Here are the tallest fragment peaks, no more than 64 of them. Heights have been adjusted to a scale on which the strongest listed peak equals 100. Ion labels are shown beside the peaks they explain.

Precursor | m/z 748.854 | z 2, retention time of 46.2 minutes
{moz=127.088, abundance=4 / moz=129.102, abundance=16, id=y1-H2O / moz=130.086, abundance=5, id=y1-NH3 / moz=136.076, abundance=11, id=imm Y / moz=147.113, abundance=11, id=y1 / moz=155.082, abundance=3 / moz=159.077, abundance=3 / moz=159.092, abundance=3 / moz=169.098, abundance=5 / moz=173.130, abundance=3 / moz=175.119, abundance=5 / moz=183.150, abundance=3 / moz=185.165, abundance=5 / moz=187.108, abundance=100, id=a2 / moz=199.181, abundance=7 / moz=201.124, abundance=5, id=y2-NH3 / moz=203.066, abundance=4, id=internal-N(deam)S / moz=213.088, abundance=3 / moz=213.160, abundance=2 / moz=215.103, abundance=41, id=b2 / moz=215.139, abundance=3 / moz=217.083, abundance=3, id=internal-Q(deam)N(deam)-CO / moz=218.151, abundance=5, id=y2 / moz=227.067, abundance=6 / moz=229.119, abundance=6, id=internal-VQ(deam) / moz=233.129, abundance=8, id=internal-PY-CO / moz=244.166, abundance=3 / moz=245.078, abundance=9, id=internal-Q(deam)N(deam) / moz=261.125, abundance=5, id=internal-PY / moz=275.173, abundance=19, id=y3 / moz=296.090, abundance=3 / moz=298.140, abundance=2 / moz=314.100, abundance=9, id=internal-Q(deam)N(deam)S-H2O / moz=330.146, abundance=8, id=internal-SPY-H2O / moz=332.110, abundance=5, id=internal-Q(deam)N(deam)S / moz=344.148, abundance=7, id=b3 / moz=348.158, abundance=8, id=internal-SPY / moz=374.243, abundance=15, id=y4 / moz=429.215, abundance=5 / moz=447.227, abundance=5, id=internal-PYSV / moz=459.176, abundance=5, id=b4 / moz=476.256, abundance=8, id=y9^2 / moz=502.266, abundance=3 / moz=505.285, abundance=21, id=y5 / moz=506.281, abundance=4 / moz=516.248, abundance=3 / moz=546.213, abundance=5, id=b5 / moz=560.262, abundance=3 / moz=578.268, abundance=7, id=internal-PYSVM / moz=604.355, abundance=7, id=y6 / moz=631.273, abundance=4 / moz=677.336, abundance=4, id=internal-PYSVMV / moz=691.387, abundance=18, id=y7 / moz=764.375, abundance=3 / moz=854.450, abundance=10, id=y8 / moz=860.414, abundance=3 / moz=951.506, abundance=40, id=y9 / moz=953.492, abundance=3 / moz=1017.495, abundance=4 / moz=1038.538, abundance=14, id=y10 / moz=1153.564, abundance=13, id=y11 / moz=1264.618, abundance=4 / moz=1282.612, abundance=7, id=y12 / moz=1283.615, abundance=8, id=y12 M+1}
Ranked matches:
#1 DVQ(deam)N(deam)SPYSVMVGAK - 0.99
PTMs: deamidation on Q3 and deamidation on N4 | Formula: C64H101N15O24S | Share of listed intensity explained: 82% | Backbone bonds with an ion: 12 of 13 | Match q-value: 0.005 | Order not shown by the fragments: D1-V2

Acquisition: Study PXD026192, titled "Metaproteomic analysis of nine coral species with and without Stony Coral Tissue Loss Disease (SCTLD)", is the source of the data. The sample: organism: Pseudodiploria clivosa; material: coral nubbin (tissue with skeleton). Protein cleavage by trypsin. Spectrometer: Orbitrap Fusion Lumos.